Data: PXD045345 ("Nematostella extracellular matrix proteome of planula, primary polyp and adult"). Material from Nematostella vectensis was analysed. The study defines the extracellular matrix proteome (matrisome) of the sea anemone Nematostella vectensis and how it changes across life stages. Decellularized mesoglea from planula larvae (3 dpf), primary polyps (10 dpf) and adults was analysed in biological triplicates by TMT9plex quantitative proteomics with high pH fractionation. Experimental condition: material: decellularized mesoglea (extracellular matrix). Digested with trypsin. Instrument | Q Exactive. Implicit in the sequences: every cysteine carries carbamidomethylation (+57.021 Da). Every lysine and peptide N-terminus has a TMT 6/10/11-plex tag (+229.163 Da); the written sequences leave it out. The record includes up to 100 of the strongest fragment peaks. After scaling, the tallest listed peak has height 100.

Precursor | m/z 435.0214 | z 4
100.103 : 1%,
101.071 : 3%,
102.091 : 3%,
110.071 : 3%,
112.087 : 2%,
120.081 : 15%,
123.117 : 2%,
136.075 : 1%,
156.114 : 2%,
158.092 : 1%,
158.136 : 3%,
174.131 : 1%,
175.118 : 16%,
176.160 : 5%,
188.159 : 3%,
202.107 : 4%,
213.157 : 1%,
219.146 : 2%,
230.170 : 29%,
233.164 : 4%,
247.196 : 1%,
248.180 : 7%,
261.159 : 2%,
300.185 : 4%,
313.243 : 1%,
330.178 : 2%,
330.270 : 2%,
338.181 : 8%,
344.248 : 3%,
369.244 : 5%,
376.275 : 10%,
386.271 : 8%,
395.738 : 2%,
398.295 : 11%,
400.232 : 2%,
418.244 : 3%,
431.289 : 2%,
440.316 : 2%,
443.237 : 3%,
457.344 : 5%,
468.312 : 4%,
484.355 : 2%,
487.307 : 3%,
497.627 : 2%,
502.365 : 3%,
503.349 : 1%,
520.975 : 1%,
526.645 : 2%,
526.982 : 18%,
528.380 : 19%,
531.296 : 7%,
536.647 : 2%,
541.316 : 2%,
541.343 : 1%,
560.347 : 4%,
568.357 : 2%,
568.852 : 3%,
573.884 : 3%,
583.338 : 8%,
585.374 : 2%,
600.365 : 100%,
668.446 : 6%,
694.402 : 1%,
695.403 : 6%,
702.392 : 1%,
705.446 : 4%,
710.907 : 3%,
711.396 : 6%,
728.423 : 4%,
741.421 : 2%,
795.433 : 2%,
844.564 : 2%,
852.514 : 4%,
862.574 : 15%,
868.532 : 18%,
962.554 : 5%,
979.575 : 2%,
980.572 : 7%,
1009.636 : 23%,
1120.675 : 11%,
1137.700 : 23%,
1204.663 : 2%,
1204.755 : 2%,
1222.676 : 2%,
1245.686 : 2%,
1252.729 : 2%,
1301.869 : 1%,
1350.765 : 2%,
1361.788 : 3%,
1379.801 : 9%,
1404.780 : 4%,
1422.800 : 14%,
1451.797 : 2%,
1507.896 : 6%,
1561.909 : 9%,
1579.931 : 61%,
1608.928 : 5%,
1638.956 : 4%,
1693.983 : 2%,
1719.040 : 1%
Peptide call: RVDQFKEK
Posterior probability: 99%
Molecular formula: C70[13C]12H136N17[15N]3O20 | Mass error: +0.7 ppm | Share of listed intensity explained: 43% | Cleavages seen: 6 of 7 | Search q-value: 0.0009 | Source protein: Laminin subunit beta-1 (NEMVEDRAFT_v1g187372, A7S9X8) | Order taken from the database: K6-E7
Annotation: y1 at 376.275, y3 at 862.574, y4 at 1009.636, y5 at 1137.700, y6 at 1252.729, y6+++ at 418.244, b1 at 386.271, b3 at 600.365, b4 at 728.423, b7 at 1361.788, y2-H2O at 487.307, y3-H2O at 844.564, y5-NH3 at 1120.675, y5-H2O++ at 560.347, b2-NH3 at 468.312, b3-NH3 at 583.338, b4-NH3 at 711.396, a2 at 457.344, imm(Q) at 101.071, imm(R-NH3) at 112.087, imm(F) at 120.081, whole tag at 230.170